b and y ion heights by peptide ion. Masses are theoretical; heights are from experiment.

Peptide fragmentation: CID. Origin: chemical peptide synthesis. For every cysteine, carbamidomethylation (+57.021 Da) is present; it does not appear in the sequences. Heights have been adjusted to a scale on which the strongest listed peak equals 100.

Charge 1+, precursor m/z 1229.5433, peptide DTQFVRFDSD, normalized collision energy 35
492.209 1 b4
591.277 1 b5
738.342 1 y6
747.378 6 b6
885.410 1 y7
894.447 15 b7
1009.474 71 b8
1013.469 2 y8
1096.506 18 b9
1114.516 100 y9

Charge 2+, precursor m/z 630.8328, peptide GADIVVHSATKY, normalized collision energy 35
244.093 17 b3
310.176 12 y2
353.680 6 y6++
357.177 23 b4
403.214 7 y7++
411.224 33 y3
452.748 2 y8++
456.245 32 b5
476.248 6 b10++
482.261 29 y4
509.290 36 y9++
540.296 17 b11++
555.314 48 b6
566.803 50 y10++
569.293 38 y5
602.322 12 y11++
692.373 32 b7
706.352 58 y6
779.405 15 b8
805.420 79 y7
850.442 31 b9
904.489 69 y8
951.489 100 b10
1017.573 8 y9
1079.584 8 b11
1132.600 16 y10

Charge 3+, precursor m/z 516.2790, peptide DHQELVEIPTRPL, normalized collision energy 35
229.155 2 y2
243.655 1 y4++
253.093 2 b2
292.182 42 y5++
348.724 10 y6++
361.677 5 b6++
381.152 2 b3
385.256 4 y3
413.245 4 y7++
426.198 16 b7++
462.779 3 y8++
482.740 72 b8++
486.303 9 y4
510.194 2 b4
531.267 2 b9++
583.356 100 y5
623.278 3 b5
659.841 8 b11++
696.440 4 y6
708.367 3 b12++
716.401 1 y12++
722.347 6 b6
825.483 2 y7
851.389 32 b7
964.473 13 b8

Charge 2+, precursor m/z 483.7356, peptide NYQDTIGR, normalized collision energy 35
175.119 2 y1
232.140 16 y2
278.114 27 b2
345.224 12 y3
406.172 16 b3
426.714 23 y7++
446.272 11 y4
521.199 5 b4
561.299 43 y5
622.247 4 b5
689.358 100 y6
735.331 4 b6
792.352 1 b7

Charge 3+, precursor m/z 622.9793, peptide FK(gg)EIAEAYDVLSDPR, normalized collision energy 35
272.172 100 y2
316.674 1 b4++
343.695 2 y6++
387.199 37 y3
390.214 4 b2
401.209 1 y7++
416.714 2 b6++
452.232 8 b7++
474.231 81 y4
482.740 3 y8++
518.259 3 y9++
519.256 4 b3
533.764 9 b8++
582.780 4 y10++
587.315 77 y5
591.277 29 b9++
632.340 12 b4
640.812 88 b10++
674.841 7 y12++
686.383 13 y6
697.354 54 b11++
703.377 9 b5
740.870 46 b12++
798.383 46 b13++
801.410 15 y7
832.420 11 b6
846.909 4 b14++
860.431 2 y14++
903.457 13 b7
964.473 4 y8
1066.520 3 b8
1181.547 6 b9
1280.616 3 b10

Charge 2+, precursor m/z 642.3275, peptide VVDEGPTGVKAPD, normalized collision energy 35
199.144 3 b2
231.098 42 y2
302.135 16 y3
314.171 6 b3
344.187 1 y7++
392.714 1 y8++
430.230 41 y4
443.214 5 b4
500.235 6 b5
527.282 3 b11++
529.298 6 y5
543.259 15 y11++
575.809 10 b12++
586.320 10 y6
592.793 4 y12++
597.288 1 b6
687.367 2 y7
698.336 5 b7
755.357 4 b8
784.420 26 y8
841.441 24 y9
854.425 35 b9
970.484 8 y10
982.520 14 b10
1053.557 100 b11
1085.511 30 y11

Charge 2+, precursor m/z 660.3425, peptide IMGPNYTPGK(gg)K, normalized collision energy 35
245.132 5 b2
302.153 4 b3
389.251 11 y2
404.222 2 y6++
446.272 6 y3
461.243 2 y7++
509.769 31 y8++
513.249 3 b5
538.280 100 y9++
543.325 62 y4
587.290 3 b10++
603.800 35 y10++
644.373 29 y5
676.312 5 b6
777.360 10 b7
807.436 10 y6
874.413 2 b8
921.479 4 y7
931.434 3 b9
1018.532 8 y8
1075.553 27 y9
1173.572 8 b10

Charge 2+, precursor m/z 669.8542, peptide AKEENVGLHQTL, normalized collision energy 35
200.139 4 b2
233.150 4 y2
329.182 4 b3
361.208 7 y3
384.224 1 y7++
441.246 3 y8++
458.225 11 b4
489.754 8 b9++
498.267 53 y4
505.767 4 y9++
553.783 82 b10++
570.288 8 y10++
572.267 9 b5
604.307 100 b11++
611.351 20 y5
634.336 26 y11++
728.357 5 b7
767.441 16 y7
841.441 32 b8
881.484 24 y8
978.500 39 b9
1010.527 12 y9
1106.559 8 b10
1139.569 32 y10

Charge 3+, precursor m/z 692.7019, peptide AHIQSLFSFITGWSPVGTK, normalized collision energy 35
209.103 1 b2
248.160 1 y2
305.182 11 y3
322.187 2 b3
387.711 3 y7++
399.219 1 b7++
404.250 2 y4
416.222 2 y8++
442.735 3 b8++
450.246 5 b4
466.745 16 y9++
501.303 48 y5
516.269 9 b9++
523.287 7 y10++
537.278 3 b5
572.811 35 b10++
588.335 95 y6
596.822 6 y11++
623.335 57 b11++
640.338 7 y12++
650.362 8 b6
651.846 23 b12++
713.872 4 y13++
744.885 100 b13++
770.414 3 y14++
774.414 75 y7
788.401 65 b14++
797.430 9 b7
813.930 12 y15++
831.436 94 y8
836.928 8 b15++
877.959 9 y16++
884.462 8 b8
886.462 48 b16++
914.973 14 b17++
932.484 67 y9
934.501 13 y17++
965.497 30 b18++
1031.531 21 b9
1045.568 8 y10
1144.615 12 b10
1192.636 1 y11
1302.684 1 b12

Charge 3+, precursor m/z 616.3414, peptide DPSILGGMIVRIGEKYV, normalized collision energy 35
213.087 3 b2
281.150 3 y2
300.119 4 b3
354.700 1 y6++
409.245 1 y3
413.203 5 b4
432.751 2 y7++
482.285 6 y8++
526.287 17 b5
538.287 3 y4
538.827 4 y9++
570.316 6 b11++
583.309 6 b6
595.309 9 y5
604.347 7 y10++
626.858 1 b12++
632.858 6 y11++
655.368 1 b13++
661.368 63 y12++
708.393 3 y6
717.911 100 y13++
771.371 4 b8
774.453 16 y14++
817.969 26 y15++
864.494 2 y7
865.469 6 b16++
866.495 5 y16++
884.455 1 b9
983.523 2 b10